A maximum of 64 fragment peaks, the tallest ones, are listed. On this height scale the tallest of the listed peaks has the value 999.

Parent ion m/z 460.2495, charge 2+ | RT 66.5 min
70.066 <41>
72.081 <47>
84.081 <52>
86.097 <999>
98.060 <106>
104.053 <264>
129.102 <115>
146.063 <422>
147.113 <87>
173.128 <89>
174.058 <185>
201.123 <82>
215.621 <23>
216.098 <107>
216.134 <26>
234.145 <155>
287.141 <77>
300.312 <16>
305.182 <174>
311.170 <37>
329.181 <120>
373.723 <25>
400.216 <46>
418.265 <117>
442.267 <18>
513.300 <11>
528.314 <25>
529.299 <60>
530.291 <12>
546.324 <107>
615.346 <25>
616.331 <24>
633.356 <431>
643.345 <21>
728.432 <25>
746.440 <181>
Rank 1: [Acetyl]-MLSQIASK
Confidence: very strong, 99%
Next best: n/a
PTMs: acetylation on the N-terminus
Elemental formula: C39H70N10O13S
Precursor error: -0.0 ppm
Intensity explained: 92%
Bond coverage: 7 of 7
Measured neutral mass: 918.484 Da
Stretches of unproven order: none
Labelled peaks:
70.066 <41> = ?
72.081 <47> = ?
84.081 <52> = immonium K-NH3
86.097 <999> = immonium L/I
98.060 <106> = ?
104.053 <264> = immonium M
129.102 <115> = y1-H2O
146.063 <422> = a1
147.113 <87> = y1
173.128 <89> = ?
174.058 <185> = b1
201.123 <82> = y4-NH3^2+
215.621 <23> = ?
216.098 <107> = int SQ
216.134 <26> = y2-H2O
234.145 <155> = y2
287.141 <77> = b2
300.312 <16> = ?
305.182 <174> = y3
311.170 <37> = int LSQ-H2O
329.181 <120> = int LSQ
373.723 <25> = y7^2+
400.216 <46> = int SQIA
418.265 <117> = y4
442.267 <18> = int LSQI
513.300 <11> = ?
528.314 <25> = y5-H2O
529.299 <60> = y5-NH3
530.291 <12> = ?
546.324 <107> = y5
615.346 <25> = y6-H2O
616.331 <24> = y6-NH3
633.356 <431> = y6
643.345 <21> = ?
728.432 <25> = y7-H2O
746.440 <181> = y7

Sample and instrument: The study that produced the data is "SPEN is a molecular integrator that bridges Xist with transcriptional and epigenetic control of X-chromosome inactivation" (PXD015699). The sample was prepared from Mus musculus. Sample details: material: nuclear extract; extract: GFP-trap immunoprecipitate. Enzymatic digestion was performed using trypsin. MS2 spectra: HCD, acquired on Q Exactive HF-X.